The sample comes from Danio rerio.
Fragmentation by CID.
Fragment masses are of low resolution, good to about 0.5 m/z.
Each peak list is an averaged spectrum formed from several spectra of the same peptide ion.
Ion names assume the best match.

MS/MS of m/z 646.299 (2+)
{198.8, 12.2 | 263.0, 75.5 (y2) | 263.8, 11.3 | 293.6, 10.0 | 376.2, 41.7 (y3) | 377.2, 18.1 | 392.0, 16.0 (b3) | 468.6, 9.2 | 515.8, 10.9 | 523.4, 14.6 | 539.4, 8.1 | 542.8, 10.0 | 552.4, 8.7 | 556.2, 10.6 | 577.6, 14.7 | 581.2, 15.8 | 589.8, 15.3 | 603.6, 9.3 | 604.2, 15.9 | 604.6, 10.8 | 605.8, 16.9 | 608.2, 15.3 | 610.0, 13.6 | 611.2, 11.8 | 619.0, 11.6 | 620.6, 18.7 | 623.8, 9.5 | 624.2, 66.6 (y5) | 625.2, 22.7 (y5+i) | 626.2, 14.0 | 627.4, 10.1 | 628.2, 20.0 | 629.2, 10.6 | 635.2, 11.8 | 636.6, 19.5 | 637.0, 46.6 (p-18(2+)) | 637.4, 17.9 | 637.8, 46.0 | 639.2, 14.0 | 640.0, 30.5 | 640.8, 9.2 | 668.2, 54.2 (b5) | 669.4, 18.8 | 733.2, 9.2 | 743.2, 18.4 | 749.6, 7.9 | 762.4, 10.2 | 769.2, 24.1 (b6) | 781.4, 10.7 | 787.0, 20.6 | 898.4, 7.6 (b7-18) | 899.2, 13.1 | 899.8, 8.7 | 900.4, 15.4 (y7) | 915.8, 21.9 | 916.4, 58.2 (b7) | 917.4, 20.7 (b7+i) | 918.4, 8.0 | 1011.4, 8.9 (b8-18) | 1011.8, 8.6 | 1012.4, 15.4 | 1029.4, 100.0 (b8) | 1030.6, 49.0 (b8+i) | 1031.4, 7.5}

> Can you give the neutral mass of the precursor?
1290.583 Da, found by subtracting 1.00728 from the m/z and multiplying the difference by 2.

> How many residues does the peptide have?
Number of residues: 10.

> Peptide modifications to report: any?
Yes, it carries oxidation on M10.

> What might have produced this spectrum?
YLDFETFLPM[Oxidation]
Confidence: 0.99

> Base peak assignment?
At m/z 1029.4 the ion is b8, which denotes the first 8 residues (YLDFETFL), charge 1+.

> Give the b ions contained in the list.
b3, b5, b6, b7 and b8.

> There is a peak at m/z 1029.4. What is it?
The annotation at m/z 1029.4 is b8, which stands for the first 8 residues (YLDFETFL), charge 1+.

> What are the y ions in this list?
y2, y3, y5 and y7.